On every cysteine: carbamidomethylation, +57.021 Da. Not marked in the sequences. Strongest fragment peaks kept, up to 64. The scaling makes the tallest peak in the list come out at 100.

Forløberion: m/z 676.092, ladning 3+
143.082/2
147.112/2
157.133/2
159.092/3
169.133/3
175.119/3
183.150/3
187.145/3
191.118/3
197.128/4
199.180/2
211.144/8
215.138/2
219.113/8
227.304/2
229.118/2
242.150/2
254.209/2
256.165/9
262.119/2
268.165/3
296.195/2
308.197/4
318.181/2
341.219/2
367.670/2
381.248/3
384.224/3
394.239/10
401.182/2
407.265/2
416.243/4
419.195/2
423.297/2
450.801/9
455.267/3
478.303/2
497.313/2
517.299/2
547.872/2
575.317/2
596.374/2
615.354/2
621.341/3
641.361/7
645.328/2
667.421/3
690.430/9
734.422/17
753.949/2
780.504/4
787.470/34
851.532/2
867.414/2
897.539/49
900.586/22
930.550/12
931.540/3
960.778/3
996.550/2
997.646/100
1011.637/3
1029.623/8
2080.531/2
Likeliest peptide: FKITMLPVVPPIVLFLAK (0.99)
Chemical formula: C102H168N20O20S | Calculated monoisotopic mass: 2025.2464 Da | Protein match: Luciferin 4-monooxygenase (NEMVEDRAFT_v1g234286, A7RP51) | Observed mass: 2025.254 Da | Order not shown by the fragments: F1-M5, P11-V13, F15-A17
Ion assignments:
m/z 147.11: y1
m/z 169.13: int PV-CO
m/z 183.15: int LP-CO
m/z 187.15: int IT-CO
m/z 197.13: int PV
m/z 211.14: int LP
m/z 215.14: int IT
m/z 296.20: y5 2+
m/z 308.20: int PPI
m/z 407.27: int VPPI
m/z 416.24: b7 2+
m/z 423.30: int PIVL
m/z 450.80: y8 2+
m/z 478.30: y4
m/z 621.34: b5
m/z 667.42: int PPIVLF
m/z 734.42: b6
m/z 900.59: y8
m/z 930.55: b8
m/z 997.65: y9
m/z 1029.62: b9

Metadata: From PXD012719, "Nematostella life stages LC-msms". The analysed material came from Nematostella vectensis. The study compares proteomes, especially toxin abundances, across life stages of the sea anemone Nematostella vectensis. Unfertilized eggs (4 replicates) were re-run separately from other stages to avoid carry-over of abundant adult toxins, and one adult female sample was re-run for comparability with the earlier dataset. Protease: trypsin. Which instrument? Q Exactive. Fragments with a clear isotope pattern were recalculated as singly charged ions.